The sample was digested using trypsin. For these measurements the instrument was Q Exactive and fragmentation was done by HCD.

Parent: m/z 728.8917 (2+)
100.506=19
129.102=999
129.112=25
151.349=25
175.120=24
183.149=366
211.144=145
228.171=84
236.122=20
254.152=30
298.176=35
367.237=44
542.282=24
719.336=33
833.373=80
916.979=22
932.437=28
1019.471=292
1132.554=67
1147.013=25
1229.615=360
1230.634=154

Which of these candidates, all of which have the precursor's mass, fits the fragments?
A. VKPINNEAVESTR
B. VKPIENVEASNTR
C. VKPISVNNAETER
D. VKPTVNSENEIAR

It's C: VKPISVNNAETER. Per candidate, the matched b and y ions number 5 for A, 5 for B, 8 for C and 5 for D.

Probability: 0.99
Peaks accounted for:
imm(R) 129.112
y1 175.120
b2-NH3 211.144
b2 228.171
internal PIS 298.176
y6 719.336
y7 833.373
y8 932.437
y9 1019.471
y10 1132.554
y11 1229.615